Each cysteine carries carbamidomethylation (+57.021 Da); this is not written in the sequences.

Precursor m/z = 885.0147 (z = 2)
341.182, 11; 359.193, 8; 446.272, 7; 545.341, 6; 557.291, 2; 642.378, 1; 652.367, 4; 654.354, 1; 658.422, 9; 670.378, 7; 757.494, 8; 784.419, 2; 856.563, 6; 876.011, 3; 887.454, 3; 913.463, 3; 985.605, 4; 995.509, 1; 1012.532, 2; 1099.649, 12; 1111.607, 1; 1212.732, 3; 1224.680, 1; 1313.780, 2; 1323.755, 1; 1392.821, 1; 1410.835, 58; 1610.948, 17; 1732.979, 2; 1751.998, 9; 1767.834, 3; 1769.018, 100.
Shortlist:
1) ASK(lac)PTLNEVVIVSAIR [probable]
PTMs: lactylation on K3; Formula: C78H137N21O25; Theoretical neutral mass: 1768.0094 Da; Precursor mass error: +3.0 ppm; Matched intensity: 94%; Backbone bonds with an ion: 11 of 15; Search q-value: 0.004; Protein match: Acetyl-CoA acetyltransferase, mitochondrial (Acat1, Q8QZT1); Position in protein: 31-46; Observed mass: 1768.015 Da
Annotated peaks:
m/z 1769.018: precursor
m/z 1410.835: y13
m/z 1610.948: y14
m/z 1099.649: y10
m/z 341.182: b3-H2O
m/z 658.422: y6
m/z 359.193: b3
m/z 757.494: y7
m/z 446.272: y4
m/z 670.378: b6
m/z 856.563: y8
m/z 545.341: y5
m/z 985.605: y9
m/z 652.367: b6-H2O
m/z 876.011: precursor-H2O++
m/z 913.463: b8
m/z 1212.732: y11
m/z 1012.532: b9
m/z 784.419: b7
m/z 1313.780: y12
m/z 557.291: b5
m/z 1392.821: y13-H2O
m/z 995.509: b9-NH3
m/z 1111.607: b10
m/z 1323.755: b12
m/z 1224.680: b11
m/z 642.378: a6

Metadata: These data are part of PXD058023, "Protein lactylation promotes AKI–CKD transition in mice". This one is from Mus musculus. Sample conditions: material: kidney. Cleaved with trypsin. What were the spectra measured on? timsTOF Pro. Where isotope peaks gave a fragment's charge, it was converted to its singly charged m/z.